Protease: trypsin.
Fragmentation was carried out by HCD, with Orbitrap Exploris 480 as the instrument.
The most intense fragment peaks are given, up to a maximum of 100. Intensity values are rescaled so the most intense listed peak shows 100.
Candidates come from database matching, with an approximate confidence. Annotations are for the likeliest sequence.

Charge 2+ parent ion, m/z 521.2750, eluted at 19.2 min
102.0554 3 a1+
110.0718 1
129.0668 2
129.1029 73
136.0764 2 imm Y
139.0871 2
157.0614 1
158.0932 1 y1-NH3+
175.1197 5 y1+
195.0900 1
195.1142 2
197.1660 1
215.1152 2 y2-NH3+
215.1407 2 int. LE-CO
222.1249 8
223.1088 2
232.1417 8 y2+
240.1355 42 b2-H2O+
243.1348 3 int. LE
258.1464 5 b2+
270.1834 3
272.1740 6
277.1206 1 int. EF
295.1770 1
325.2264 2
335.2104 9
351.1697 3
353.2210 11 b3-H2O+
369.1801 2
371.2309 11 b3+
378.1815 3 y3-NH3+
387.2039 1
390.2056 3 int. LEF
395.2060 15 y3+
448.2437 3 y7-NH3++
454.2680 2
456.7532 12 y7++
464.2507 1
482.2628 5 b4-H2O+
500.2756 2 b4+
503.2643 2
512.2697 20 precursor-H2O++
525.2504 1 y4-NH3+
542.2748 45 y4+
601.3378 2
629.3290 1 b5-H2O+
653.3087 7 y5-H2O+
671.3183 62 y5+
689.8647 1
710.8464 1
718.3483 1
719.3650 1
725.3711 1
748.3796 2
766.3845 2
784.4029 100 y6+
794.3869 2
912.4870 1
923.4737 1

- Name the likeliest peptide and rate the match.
  EKLEFYGR (99%)